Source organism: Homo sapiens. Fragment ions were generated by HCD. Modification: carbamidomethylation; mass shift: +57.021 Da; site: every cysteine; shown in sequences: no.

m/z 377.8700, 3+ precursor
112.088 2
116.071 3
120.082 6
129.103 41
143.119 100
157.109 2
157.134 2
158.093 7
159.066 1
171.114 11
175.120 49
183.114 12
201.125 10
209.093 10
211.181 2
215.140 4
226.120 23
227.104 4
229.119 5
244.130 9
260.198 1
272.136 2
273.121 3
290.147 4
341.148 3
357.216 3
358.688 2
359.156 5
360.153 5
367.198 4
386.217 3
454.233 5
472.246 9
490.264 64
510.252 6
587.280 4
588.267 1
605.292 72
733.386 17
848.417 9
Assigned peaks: 143.119 a2, 605.292 y5, 490.264 y4, 175.120 y1, 733.386 y6, 183.114 internal-LS-18, 171.114 b2, 201.125 internal-LS, 472.246 internal-LDKD, 848.417 y7, 244.130 internal-DK, 158.093 y1-17, 229.119 internal-LD, 360.153 y3-17, 359.156 internal-DKD, 367.198 y6(2+), 290.147 y2, 587.280 y5-18, 273.121 y2-17, 357.216 internal-LDK, 157.109 y1-18, 112.088 immonium R-17, 272.136 y2-18, 358.688 y6-17(2+), 588.267 y5-17
Best candidate: GILDKDLSDR (90%)
Monoisotopic mass: 1130.5932 Da
Precursor error: -4.4 ppm
Intensity explained: 79%
Protein match: SH3 domain-containing kinase-binding protein 1 (SH3KBP1, Q96B97)
Species: Homo sapiens
Measured neutral mass: 1130.588 Da
Order not shown by the fragments: G1-I2, L7-S8